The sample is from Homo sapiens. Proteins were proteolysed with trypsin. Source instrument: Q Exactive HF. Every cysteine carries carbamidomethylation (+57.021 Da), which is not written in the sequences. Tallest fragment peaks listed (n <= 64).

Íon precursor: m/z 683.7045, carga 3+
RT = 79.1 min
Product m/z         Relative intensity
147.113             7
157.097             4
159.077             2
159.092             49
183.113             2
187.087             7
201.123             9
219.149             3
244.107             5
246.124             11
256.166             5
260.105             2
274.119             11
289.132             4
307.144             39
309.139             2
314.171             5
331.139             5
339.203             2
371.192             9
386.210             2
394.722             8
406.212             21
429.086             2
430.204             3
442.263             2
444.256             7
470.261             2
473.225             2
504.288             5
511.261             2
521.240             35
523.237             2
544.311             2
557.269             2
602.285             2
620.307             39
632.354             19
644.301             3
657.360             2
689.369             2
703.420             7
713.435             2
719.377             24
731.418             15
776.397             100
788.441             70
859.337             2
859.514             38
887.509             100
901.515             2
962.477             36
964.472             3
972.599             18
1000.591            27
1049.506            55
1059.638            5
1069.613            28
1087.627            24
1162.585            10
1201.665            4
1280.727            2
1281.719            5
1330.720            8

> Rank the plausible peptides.
SRFIQVGVISWGVVDVCK
Match confidence: very strong, 99%
Alternatives: none in contention

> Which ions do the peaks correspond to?
776.397: y7, 887.509: b8, 788.441: b7, 1049.506: y9, 159.092: Imm-W, 620.307: y5, 307.144: y2, 859.514: a8, 962.477: y8, 521.240: y4, 1069.613: b10-H2O, 1000.591: b9, 1087.627: b10, 719.377: y6, 406.212: y3, 632.354: b5, 972.599: a9, 731.418: b6, 274.119: internal SW, 246.124: internal SW-CO, 1162.585: y10, 201.123: internal IS, 371.192: internal GVVD, 1330.720: b12, 394.722: b7^2, 444.256: b8^2, 147.113: y1, 703.420: a6, 331.139: internal SWG, 504.288: b4, 314.171: internal VVD, 256.166: internal VGV, 244.107: internal WG, 157.097: internal VG, 289.132: y2-H2O, 183.113: internal IS-H2O, 386.210: b7-NH3^2, 260.105: internal VC, 657.360: b12-NH3^2, 544.311: b10^2, 473.225: y8-NH3^2